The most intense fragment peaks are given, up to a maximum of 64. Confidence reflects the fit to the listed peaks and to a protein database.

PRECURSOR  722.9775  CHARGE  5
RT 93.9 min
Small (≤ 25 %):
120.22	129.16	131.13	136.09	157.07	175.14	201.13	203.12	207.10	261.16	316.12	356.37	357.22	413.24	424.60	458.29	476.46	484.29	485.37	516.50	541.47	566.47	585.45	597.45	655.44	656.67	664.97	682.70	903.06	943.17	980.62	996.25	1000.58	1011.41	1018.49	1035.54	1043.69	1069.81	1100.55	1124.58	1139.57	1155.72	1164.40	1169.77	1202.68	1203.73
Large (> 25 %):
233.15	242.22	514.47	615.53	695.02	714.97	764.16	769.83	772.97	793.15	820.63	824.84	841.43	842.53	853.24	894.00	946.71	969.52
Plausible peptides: {"SDIQDLLESVRLDKEKAETLASSLQEDLAHTR": "99%"}
Modifications: none | Chemical formula: C152H256N44O57 | Cleavages seen: 12 of 31 | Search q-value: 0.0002 | Protein match: Cytospin-A (Specc1l, Q2KN98) | Residues: 604-635 | Taxon: Mus musculus | Observed mass: 3609.851 Da
Marked peaks:
y1+ 175.14
y3+ 413.24
y3++ 207.10
y4+ 484.29
y5+ 597.45
y7+ 841.43
y8+ 969.52
y10++ 585.45
y25+++ 943.17
b2+ 203.12
b3+ 316.12
b10+ 1100.55
b18++ 1035.54

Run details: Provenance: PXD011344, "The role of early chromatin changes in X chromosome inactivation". The sample was taken from Mus musculus. The sample: strain: TX1072 female embryonic stem cell line or derived clone; material: embryonic stem cell nuclear extract; extract: anti-FLAG immunoprecipitation, on-bead digest. The peptides result from digestion with trypsin. The measurements used Orbitrap Fusion as the mass spectrometer and HCD for fragmentation. Fragments were measured at unit resolution, so match them within 0.5 m/z.